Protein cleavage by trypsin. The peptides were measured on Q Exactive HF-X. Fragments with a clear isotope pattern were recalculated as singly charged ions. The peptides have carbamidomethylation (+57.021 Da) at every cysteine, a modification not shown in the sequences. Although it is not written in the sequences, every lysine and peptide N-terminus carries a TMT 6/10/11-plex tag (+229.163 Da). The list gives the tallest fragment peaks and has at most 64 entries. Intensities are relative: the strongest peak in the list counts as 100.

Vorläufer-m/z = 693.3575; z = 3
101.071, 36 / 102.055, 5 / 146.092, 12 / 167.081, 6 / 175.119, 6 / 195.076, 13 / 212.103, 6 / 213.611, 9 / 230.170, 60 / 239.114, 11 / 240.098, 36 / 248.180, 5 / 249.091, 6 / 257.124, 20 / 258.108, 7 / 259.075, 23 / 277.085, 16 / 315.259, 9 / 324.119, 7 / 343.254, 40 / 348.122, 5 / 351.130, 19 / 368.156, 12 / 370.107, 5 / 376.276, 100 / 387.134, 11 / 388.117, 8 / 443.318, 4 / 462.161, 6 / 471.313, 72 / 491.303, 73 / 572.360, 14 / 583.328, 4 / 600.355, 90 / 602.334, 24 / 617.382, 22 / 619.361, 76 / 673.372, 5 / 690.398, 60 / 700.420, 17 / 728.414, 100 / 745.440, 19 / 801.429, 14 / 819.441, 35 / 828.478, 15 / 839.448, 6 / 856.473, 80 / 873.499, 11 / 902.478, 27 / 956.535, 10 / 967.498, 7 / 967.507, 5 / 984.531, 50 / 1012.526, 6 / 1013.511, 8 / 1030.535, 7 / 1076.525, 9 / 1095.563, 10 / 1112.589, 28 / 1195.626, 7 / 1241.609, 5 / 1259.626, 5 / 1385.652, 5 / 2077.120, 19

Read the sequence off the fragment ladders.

Neutral mass 2077.051 Da (precursor m/z 693.3575, 3+).

The y-ion series, read from the C-terminus, with a start of 19.018 (water plus a proton):
y1 376.276: +357.258 = K(+229.16)
y2 491.303: +115.027 = D
y3 619.361: +128.058 = Q
y4 690.398: +71.037 = A
y5 819.441: +129.043 = E
From the final y ion to the full peptide (MH+): 1258.62 = a gap (residues unknown)

Reading the b ions from the N-terminus, with a proton (1.007) as the start:
b1 343.254: +342.247 = L/I with the terminal +229.16
b2 471.313: +128.059 = Q
b3 600.355: +129.042 = E
b4 728.414: +128.059 = Q
b5 856.473: +128.059 = Q
b6 984.531: +128.058 = Q
b7 1112.589: +128.058 = Q
b8 1259.626: +147.037 = M(+15.99)

The matched peptide reads LQEQQQQM(+15.99)EAQDK and has a calculated mass of 2077.052 Da. Caveat: nothing in these steps tells L from I.

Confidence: very high
Assignments:
y1	376.276
y2	491.303
y3	619.361
y4	690.398
y5	819.441
b1	343.254
b2	471.313
b3	600.355
b4	728.414
b5	856.473
b6	984.531
b7	1112.589
b8	1259.626
y3-17	602.334
y4-17	673.372
y5-18	801.429
y6-64	902.478
y7-64	1030.535
y7-18	1076.525
b3-17	583.328
b5-17	839.448
b6-17	967.507
b7-17	1095.563
b8-64	1195.626
b8-18	1241.609
a1	315.259
a2	443.318
a3	572.360
a4	700.420
a5	828.478
a6	956.535
QE-18 internal	240.098
M(+15.99)E-28 internal	249.091
QQ internal	257.124
QE internal	258.108
M(+15.99)E-18 internal	259.075
M(+15.99)E internal	277.085
M(+15.99)EA internal	348.122
Q immonium	101.071
E immonium	102.055
tag ion	230.170